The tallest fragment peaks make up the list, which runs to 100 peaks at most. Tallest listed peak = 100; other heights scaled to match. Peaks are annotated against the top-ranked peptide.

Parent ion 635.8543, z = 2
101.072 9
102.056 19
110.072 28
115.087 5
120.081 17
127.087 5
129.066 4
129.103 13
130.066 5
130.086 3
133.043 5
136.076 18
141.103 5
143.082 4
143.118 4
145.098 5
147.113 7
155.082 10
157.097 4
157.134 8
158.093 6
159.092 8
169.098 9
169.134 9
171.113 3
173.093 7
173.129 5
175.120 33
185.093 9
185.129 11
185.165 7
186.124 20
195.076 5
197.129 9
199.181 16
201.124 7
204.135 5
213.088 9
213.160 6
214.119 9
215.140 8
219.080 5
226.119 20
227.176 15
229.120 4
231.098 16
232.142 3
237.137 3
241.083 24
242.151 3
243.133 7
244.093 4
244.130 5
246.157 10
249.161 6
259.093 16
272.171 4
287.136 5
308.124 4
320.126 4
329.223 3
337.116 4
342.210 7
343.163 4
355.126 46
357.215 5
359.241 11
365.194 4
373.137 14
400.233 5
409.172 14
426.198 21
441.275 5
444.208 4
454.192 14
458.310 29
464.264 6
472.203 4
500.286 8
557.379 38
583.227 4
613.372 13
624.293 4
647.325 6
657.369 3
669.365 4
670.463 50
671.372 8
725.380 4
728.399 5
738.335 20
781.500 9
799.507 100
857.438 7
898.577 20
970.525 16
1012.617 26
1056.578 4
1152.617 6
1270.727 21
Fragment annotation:
ion	m/z
y1	175.120
y2	246.157
y3	359.241
y4	458.310
y5	557.379
y6	670.463
y7	799.507
y8	898.577
y9	1012.617
b2	259.093
b3	373.137
b4	472.203
y1-NH3	158.093
y7-H2O	781.500
b2-H2O	241.083
b3-H2O	355.126
b4-H2O	454.192
a1	102.056
a2	231.098
a4	444.208
LA-CO internal	157.134
LA internal	185.129
LV-CO internal	185.165
NV-CO internal	186.124
VE-CO internal	201.124
LV internal	213.160
NV internal	214.119
EL-CO internal	215.140
VE internal	229.120
EL internal	243.133
EN internal	244.093
ENV internal	343.163
VELV internal	441.275
Interpretation: EENVELVVLAR (0.99)
Elemental formula: C55H95N15O19; Calculated mass: 1269.6929 Da; Matched intensity: 53%; Cleavages seen: 9 of 10; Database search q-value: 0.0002; Protein match: Formyltetrahydrofolate deformylase (purU, A0ABY3Z0N5); Taxon: Streptomyces rimosus

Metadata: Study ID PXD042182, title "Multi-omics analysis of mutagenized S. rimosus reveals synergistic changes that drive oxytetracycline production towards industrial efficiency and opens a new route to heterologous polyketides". This one is from Streptomyces rimosus subsp. rimosus. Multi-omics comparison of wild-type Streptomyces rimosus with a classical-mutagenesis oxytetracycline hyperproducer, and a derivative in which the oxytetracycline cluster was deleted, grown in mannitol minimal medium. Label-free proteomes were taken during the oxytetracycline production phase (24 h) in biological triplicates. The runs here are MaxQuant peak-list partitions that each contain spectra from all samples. Recorded for this sample: material: cells. The proteins underwent trypsin digestion. Source instrument: Q Exactive HF. Multiply charged fragments may be listed at their singly charged m/z, since the data were charge-deconvoluted.